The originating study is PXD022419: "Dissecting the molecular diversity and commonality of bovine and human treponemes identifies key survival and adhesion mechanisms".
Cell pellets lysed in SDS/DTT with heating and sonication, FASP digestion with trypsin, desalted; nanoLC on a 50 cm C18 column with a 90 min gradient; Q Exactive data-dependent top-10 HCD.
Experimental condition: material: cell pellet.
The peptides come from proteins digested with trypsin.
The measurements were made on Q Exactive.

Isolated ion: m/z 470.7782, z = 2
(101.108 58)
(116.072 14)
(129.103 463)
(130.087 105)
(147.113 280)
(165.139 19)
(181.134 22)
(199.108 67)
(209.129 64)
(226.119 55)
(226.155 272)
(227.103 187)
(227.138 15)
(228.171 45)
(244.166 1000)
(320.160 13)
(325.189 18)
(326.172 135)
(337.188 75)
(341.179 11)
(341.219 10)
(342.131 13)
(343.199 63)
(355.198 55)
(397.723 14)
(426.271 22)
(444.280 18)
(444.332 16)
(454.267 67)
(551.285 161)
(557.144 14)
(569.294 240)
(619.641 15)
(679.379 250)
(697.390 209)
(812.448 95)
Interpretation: KPEVKDPK (very high, 99%)
Modifications: none | Molecular formula: C42H73N11O13 | Calculated mass: 939.5389 Da | Mass error: +3.1 ppm | Intensity explained: 91% | Bonds covered: 6 of 7 | Order taken from the database: K5-D6
Peak labels:
147.11: y1
244.17: y2
812.45: y7
226.16: b2
355.20: b3
454.27: b4
697.39: b6
397.72: b7^2
129.10: y1-H2O
130.09: y1-NH3
227.14: y2-NH3
341.18: y3-H2O
209.13: b2-NH3
337.19: b3-H2O
679.38: b6-H2O
101.11: a1
426.27: a4
199.11: int. PE-CO
227.10: int. PE
228.17: int. VK
326.17: int. PEV
343.20: int. VKD
569.29: int. PEVKD